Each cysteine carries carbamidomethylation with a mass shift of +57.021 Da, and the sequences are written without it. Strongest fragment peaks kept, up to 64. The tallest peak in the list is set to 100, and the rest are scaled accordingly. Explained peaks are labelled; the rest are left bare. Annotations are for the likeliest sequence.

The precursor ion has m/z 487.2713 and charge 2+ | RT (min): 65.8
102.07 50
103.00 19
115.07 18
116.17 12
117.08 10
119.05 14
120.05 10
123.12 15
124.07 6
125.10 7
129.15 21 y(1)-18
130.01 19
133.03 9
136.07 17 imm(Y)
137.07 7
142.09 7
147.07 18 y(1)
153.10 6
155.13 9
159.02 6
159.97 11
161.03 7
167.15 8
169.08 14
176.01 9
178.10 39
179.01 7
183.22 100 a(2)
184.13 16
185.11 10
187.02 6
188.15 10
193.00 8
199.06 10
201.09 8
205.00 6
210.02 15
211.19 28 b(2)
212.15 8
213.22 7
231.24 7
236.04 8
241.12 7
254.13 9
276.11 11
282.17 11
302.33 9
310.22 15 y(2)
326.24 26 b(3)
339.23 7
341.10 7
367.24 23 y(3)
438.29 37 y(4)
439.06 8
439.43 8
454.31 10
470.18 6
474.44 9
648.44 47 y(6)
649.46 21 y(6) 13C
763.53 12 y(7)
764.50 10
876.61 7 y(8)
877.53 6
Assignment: PLDPIAGYK (firm, 99%)
PTMs: none
Molecular formula: C46H72N10O13
Monoisotopic mass: 972.5280 Da
Precursor mass error: +0.0 ppm
Matched intensity: 40%
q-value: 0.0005
Precursor neutral mass: 972.528 Da
Specificity: one end was not made by the enzyme
Order taken from the database: P4-I5

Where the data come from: Protein cleavage by trypsin. Tandem mass spectra were obtained by HCD. MS2 resolution: low (0.5 m/z tolerance).